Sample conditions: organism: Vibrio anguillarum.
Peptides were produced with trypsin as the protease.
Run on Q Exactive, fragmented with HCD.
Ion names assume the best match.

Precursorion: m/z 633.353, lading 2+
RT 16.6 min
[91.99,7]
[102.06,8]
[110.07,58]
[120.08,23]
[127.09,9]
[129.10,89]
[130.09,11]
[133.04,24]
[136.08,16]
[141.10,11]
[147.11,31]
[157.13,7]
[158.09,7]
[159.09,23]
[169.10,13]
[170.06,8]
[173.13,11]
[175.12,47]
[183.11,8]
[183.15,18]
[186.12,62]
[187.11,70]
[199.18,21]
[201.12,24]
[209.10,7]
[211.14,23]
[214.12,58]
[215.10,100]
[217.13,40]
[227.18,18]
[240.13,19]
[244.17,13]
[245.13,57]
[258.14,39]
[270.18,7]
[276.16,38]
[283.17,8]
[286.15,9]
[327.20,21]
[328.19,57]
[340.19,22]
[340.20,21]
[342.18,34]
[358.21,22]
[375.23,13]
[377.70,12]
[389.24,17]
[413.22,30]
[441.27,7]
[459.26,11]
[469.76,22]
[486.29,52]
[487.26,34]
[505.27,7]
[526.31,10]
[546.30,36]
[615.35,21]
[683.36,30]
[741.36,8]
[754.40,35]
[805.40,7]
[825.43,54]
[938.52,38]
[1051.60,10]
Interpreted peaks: [(175.12, "y1 +R"), (375.23, "y3 +SL"), (546.30, "y5 +GN"), (683.36, "y6 +H"), (342.18, "y6^2"), (754.40, "y7 +A"), (377.70, "y7^2"), (825.43, "y8 +A"), (413.22, "y8^2"), (938.52, "y9 +I"), (469.76, "y9^2"), (1051.60, "y10 +I"), (526.31, "y10^2"), (215.10, "b2 +N(deam)V"), (328.19, "b3 +I"), (441.27, "b4 +I"), (158.09, "y1-NH3"), (187.11, "a2"), (173.13, "SL-CO internal"), (183.11, "SL-H2O internal"), (199.18, "II-CO internal"), (201.12, "SL internal"), (209.10, "AH internal"), (227.18, "II internal"), (110.07, "H immonium")]
Candidate: N(deam)VIIAAHGNSLR
Confidence in the match: secure, 98%
Other candidates: -
Backbone bonds with an ion: 8 of 11 | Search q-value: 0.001